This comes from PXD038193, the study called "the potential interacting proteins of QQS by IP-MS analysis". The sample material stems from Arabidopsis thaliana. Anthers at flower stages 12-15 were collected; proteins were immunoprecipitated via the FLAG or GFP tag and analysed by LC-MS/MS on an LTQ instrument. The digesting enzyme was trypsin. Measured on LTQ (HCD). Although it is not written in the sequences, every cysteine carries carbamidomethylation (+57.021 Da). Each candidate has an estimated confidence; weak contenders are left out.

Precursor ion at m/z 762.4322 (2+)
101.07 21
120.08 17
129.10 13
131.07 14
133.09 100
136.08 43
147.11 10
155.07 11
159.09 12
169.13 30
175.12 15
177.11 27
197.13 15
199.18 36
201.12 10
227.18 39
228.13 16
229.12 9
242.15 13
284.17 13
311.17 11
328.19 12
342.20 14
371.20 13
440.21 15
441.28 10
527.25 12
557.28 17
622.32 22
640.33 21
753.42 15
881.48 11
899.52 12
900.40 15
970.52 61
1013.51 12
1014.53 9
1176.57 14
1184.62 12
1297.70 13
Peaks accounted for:
m/z 970.52: y8
m/z 227.18: b2
m/z 199.18: a2
m/z 175.12: y1
m/z 342.20: LLD internal
m/z 1297.70: y11
m/z 1184.62: y10
m/z 328.19: LDV internal
Shortlist:
  ILLDVPDEILIDR (confidence 0.65)
Measured neutral mass: 1522.850 Da